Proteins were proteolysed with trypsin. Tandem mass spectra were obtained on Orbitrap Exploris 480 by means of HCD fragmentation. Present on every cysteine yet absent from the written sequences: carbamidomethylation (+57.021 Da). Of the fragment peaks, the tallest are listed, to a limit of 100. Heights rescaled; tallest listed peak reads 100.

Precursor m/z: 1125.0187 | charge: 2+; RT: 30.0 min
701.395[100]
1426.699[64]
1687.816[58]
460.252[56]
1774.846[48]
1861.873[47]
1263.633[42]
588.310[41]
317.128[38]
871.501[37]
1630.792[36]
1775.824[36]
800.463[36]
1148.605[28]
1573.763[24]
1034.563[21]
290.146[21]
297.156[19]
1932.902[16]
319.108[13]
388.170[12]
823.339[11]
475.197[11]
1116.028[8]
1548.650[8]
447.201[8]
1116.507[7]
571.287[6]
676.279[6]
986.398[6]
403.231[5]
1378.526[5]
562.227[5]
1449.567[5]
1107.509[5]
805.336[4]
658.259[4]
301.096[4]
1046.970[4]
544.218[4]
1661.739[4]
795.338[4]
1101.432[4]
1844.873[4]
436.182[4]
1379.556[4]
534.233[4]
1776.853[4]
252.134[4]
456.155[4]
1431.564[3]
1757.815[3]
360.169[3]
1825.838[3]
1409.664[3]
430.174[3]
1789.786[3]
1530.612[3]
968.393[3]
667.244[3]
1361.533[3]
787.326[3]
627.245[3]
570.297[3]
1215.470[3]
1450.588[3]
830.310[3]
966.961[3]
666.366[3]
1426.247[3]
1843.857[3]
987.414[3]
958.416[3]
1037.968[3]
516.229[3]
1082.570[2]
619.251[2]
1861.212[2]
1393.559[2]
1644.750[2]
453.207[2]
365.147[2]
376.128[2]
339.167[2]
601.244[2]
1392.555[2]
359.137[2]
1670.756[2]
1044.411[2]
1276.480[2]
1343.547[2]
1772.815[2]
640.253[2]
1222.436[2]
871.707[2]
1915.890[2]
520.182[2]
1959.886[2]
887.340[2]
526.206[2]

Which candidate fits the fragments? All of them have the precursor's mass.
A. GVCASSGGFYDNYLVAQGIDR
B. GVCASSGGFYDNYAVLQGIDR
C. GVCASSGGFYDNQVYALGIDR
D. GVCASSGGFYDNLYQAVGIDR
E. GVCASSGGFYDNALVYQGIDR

(B)
Ion matches (b and y): 31 for A, 35 for B, 28 for C, 27 for D and 29 for E.

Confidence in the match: almost certain, 99%
Identified fragments: 701.395 y6; 1426.699 y12; 1687.816 y15; 460.252 y4; 1774.846 y16; 1861.873 y17; 1263.633 y11; 588.310 y5; 317.128 b3; 871.501 y8; 1630.792 y14; 800.463 y7; 1148.605 y10; 1573.763 y13; 1034.563 y9; 290.146 y2; 1932.902 y18; 319.108 internal CAS; 388.170 b4; 823.339 b9; 475.197 b5; 1548.650 b15; 447.201 a5; 1116.507 prec-NH3++; 571.287 y5-NH3; 676.279 b8; 986.398 b10; 403.231 y3; 1378.526 b13; 562.227 b6; 1449.567 b14; 805.336 b9-H2O; 658.259 b8-H2O; 301.096 internal CAS-H2O; 1046.970 y19++; 544.218 b6-H2O; 1661.739 b16; 1101.432 b11; 1844.873 y17-H2O isotope; 534.233 a6; 1431.564 b14-H2O; 1757.815 y16-NH3; 360.169 a4; 1409.664 y12-NH3; 1789.786 b17; 968.393 b10-H2O; 570.297 y5-H2O; 1215.470 b12; 966.961 y18++; 1843.857 y17-H2O; 958.416 a10; 1037.968 y19-H2O++; 619.251 b7; 601.244 b7-H2O; 1915.890 y18-NH3; 1959.886 b19